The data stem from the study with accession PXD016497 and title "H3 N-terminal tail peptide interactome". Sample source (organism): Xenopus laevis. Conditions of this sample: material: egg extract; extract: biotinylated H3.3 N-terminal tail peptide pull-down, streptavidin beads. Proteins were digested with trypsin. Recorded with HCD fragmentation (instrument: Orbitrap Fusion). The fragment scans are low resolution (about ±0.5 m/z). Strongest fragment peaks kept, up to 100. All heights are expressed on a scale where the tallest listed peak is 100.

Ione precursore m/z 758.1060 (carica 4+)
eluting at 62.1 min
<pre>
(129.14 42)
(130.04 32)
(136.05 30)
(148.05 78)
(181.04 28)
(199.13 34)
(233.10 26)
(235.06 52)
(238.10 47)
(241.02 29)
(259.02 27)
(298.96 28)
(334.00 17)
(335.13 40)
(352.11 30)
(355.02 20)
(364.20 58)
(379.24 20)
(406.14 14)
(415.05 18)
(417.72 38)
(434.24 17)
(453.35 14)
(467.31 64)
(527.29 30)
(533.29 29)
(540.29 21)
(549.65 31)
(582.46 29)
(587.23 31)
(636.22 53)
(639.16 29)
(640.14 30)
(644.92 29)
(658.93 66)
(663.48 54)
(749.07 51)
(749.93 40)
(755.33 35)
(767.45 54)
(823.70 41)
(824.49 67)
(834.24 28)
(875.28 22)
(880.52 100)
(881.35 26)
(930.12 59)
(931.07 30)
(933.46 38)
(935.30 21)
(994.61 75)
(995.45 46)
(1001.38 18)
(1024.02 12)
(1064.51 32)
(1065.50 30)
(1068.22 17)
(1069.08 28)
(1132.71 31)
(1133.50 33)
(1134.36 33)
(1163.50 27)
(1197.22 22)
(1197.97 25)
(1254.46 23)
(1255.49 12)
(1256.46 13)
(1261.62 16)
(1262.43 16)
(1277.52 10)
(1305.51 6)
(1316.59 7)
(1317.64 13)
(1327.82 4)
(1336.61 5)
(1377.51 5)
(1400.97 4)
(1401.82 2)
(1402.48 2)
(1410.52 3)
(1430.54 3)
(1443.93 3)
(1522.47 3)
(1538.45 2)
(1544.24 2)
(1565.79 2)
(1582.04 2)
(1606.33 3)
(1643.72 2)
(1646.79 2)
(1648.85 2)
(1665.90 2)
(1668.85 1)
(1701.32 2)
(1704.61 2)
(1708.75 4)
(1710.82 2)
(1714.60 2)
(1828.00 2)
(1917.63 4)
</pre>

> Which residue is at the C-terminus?
The residue is glutamate (E).

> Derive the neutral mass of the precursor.
3028.395 Da; that is (m/z − 1.00728) times 4.

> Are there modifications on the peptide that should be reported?
None.

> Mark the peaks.
148.05 = y1 +E | 235.06 = y2 +S | 379.24 = y4 +SG | 1704.61 = y15 | 1024.02 = y18²⁺ +VSR | 767.45 = b13²⁺ | 1646.79 = b14 +I | 823.70 = b14²⁺ | 549.65 = b14³⁺ | 880.52 = b15²⁺ +L | 930.12 = b16²⁺ +V | 994.61 = b17²⁺ +E | 1068.22 = b18²⁺ +F | 1132.71 = b19²⁺ +E | 1197.22 = b20²⁺ +E | 1261.62 = b21²⁺ +E | 1064.51 = b9-H2O | 663.48 = b11²⁺ or b17³⁺ | 136.05 = Y immonium

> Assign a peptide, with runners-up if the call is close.
VYYKEGDQVSRHAILVEFEEEESGSE
Confidence: confident, 99%

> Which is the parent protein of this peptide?
Methylcrotonoyl-CoA carboxylase subunit alpha, mitochondrial (mccc1.S, Q6GMB7), residues 691 to 716 (not unique: other genes encoding it, 1).

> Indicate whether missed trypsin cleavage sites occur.
Yes, 2; the enzyme did not cut after K4 and R11.

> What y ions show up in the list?
y1, y2, y4, y15 and y18.